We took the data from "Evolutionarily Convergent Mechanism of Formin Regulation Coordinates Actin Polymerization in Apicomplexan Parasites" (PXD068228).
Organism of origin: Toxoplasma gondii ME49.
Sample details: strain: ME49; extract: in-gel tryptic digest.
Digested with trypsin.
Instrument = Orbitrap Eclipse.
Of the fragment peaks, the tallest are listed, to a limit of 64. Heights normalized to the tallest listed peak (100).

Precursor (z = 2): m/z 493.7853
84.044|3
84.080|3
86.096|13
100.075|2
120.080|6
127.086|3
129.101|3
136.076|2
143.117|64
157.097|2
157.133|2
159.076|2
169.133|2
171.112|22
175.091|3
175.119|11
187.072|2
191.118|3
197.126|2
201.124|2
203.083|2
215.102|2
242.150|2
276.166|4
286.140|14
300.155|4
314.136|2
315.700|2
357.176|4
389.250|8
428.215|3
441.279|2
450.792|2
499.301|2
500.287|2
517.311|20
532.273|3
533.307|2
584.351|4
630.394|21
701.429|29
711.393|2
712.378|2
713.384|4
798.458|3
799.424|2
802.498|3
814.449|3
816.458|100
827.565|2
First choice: AVDALQLTR [firm, 99%]
Modifications: none
Calculated mass: 985.5556 Da
Error: +0.4 ppm
Cleavages seen: 7 of 8
From protein: Cytochrome p450 superfamily protein (TGME49_315770, S8EQL7)
Protein positions: 220-228
Species: Toxoplasma gondii
Neutral mass: 985.556 Da
Order taken from the database: A1-V2
Fragment matches:
84.044|3 = Imm-Q-NH3
84.080|3 = none
86.096|13 = Imm-L/I
100.075|2 = none
120.080|6 = none
127.086|3 = none
129.101|3 = none
136.076|2 = none
143.117|64 = a2
157.097|2 = none
157.133|2 = none
159.076|2 = internal-DA-CO
169.133|2 = none
171.112|22 = b2
175.091|3 = none
175.119|11 = y1
187.072|2 = internal-DA
191.118|3 = none
197.126|2 = none
201.124|2 = none
203.083|2 = none
215.102|2 = internal-VD
242.150|2 = internal-LQ
276.166|4 = y2
286.140|14 = b3
300.155|4 = internal-DAL
314.136|2 = none
315.700|2 = y5^2
357.176|4 = b4
389.250|8 = y3
428.215|3 = internal-DALQ
441.279|2 = none
450.792|2 = none
499.301|2 = y4-H2O
500.287|2 = y4-NH3
517.311|20 = y4
532.273|3 = none
533.307|2 = none
584.351|4 = none
630.394|21 = y5
701.429|29 = y6
711.393|2 = none
712.378|2 = none
713.384|4 = none
798.458|3 = none
799.424|2 = y7-NH3
802.498|3 = none
814.449|3 = none
816.458|100 = y7
827.565|2 = none